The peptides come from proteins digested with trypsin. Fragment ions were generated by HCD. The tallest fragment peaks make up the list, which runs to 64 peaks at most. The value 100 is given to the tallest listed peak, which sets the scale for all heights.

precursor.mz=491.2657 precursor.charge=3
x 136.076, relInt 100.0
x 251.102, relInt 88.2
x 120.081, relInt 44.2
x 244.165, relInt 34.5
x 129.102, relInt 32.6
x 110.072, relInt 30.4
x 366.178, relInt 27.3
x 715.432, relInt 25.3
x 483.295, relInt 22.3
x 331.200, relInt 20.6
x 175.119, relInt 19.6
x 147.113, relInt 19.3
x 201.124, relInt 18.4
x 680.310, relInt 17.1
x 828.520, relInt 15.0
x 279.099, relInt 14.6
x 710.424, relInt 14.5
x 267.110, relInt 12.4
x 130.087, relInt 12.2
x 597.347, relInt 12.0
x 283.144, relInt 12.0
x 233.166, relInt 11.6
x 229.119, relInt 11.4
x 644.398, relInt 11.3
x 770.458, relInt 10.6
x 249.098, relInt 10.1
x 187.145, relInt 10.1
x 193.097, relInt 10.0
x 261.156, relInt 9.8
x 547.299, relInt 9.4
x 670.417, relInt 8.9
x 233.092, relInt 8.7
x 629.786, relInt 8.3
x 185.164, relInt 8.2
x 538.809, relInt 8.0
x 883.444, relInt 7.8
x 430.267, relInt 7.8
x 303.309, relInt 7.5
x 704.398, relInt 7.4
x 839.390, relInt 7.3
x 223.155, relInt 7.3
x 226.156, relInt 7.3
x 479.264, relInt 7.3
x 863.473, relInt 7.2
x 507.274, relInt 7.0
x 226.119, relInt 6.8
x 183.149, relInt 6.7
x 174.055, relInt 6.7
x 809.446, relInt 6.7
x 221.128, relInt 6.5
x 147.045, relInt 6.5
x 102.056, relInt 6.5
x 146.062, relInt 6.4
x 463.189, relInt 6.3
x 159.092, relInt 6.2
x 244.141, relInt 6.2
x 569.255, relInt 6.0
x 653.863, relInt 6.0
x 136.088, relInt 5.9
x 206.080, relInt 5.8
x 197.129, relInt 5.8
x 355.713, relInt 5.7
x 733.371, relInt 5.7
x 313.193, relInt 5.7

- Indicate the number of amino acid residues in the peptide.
  The peptide has 13 residues.

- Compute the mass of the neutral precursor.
  It is 1470.775 Da, since (m/z − 1.00728) × 3 gives that value.

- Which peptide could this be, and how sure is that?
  {"DYVEHIATLVSPK": "99%"}

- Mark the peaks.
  {"102.056": "imm. E", "110.072": "imm. H", "129.102": "y1-H2O", "130.087": "y1-NH3", "136.076": "imm. Y", "147.113": "y1", "201.124": "VE-CO internal", "226.156": "y2-H2O", "229.119": "VE internal", "244.165": "y2", "249.098": "EH-H2O internal", "251.102": "a2", "267.110": "EH internal", "279.099": "b2", "313.193": "y3-H2O", "331.200": "y3", "366.178": "VEH internal", "430.267": "y4", "479.264": "VEHI internal", "483.295": "y9 2+", "538.809": "y10-H2O 2+", "597.347": "y11 2+", "644.398": "y6", "715.432": "y7", "828.520": "y8"}

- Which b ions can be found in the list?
  b2.

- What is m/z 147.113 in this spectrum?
  m/z 147.113 represents y1, namely the last residue (K), charge 1+.

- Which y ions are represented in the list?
  y1, y2, y3, y4, y6, y7, y8, y9 and y11.

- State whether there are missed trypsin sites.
  None.